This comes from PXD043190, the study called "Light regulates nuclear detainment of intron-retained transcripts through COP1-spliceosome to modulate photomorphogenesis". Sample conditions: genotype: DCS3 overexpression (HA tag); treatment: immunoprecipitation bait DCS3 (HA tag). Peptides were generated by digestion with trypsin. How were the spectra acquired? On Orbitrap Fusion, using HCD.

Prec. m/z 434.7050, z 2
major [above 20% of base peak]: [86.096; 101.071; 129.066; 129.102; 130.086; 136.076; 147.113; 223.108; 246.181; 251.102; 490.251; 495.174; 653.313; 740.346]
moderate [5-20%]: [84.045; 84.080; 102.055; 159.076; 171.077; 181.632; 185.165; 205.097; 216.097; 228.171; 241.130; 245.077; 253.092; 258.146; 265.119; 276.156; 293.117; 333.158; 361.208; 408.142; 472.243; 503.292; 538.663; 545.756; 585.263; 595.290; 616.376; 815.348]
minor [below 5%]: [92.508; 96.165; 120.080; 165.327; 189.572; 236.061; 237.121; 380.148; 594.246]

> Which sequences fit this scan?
{"GASYEDVK": "near certain"}

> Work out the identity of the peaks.
imm(E-H2O) 84.045; imm(K-NH3) 84.080; a2 101.071; imm(E) 102.055; b2 129.066; y1-H2O 129.102; y1-NH3 130.086; imm(Y) 136.076; y1 147.113; internal AS 159.076; b3 216.097; internal SY-CO 223.108; y2-H2O 228.171; internal ED 245.077; y2 246.181; internal SY 251.102; y3 361.208; internal SYE 380.148; internal YED 408.142; y4-H2O 472.243; y4 490.251; internal SYED 495.174; y5 653.313; y6 740.346